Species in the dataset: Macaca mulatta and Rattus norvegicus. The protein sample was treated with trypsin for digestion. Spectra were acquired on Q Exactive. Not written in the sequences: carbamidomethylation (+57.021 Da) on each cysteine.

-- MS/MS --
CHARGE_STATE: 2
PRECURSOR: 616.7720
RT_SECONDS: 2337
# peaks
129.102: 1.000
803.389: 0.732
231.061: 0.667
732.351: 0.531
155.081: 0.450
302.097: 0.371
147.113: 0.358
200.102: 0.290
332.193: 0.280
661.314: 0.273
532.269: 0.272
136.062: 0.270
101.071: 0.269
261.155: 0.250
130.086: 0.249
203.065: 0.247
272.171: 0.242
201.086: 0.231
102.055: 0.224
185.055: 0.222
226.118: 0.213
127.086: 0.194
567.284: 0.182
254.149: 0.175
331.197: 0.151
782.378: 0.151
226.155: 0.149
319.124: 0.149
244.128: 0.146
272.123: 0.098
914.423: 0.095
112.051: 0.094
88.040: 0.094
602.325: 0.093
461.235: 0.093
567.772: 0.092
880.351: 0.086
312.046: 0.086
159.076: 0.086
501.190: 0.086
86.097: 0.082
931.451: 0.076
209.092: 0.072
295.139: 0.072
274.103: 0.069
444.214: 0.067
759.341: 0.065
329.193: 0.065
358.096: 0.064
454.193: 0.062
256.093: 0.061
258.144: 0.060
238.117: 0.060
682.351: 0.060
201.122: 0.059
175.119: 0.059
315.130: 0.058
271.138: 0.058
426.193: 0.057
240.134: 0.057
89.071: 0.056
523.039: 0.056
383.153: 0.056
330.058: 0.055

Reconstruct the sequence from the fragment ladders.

The precursor's neutral mass is 1231.529 Da, given m/z 616.7720 and charge 2+.

y ladder, starting at 19.018 for water plus a proton, read from the C-terminus:
y1 147.113: +128.095 = K
y2 261.155: +114.042 = N
y3 332.193: +71.038 = A
y4 461.235: +129.042 = E
y5 532.269: +71.034 = A
y6 661.314: +129.045 = E
y7 732.351: +71.037 = A
y8 803.389: +71.038 = A
y9 931.451: +128.062 = Q
MH+ exceeds the last y ion by 301.09, corresponding to an open gap

b ladder, read from the N-terminal end, beginning with a proton (1.007):
b2 231.061: +230.054 = a mass that would fit D + D
b3 302.097: +71.036 = A
b5 501.190: +199.093 = a gap that may be A + Q (this step gives no order)

These singly charged ions give only part of the sequence: [230.054 Da]AQAAEAEANK.

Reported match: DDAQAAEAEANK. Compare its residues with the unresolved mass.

- DD: calculated 230.054, observed 230.054
The peptide's calculated mass is 1231.532 Da.

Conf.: secure, 99%
Fragment ions:
- 88.04: a1
- 101.07: immonium Q
- 102.06: immonium E
- 129.10: y1-H2O
- 130.09: y1-NH3
- 147.11: y1
- 200.10: AQ internal
- 201.09: AE internal
- 203.07: a2
- 231.06: b2
- 244.13: y2-NH3
- 261.16: y2
- 271.14: AQA internal
- 272.12: AAE internal
- 274.10: a3
- 302.10: b3
- 315.13: DAQ internal
- 332.19: y3
- 461.24: y4
- 501.19: b5
- 532.27: y5
- 661.31: y6
- 732.35: y7
- 803.39: y8
- 914.42: y9-NH3
- 931.45: y9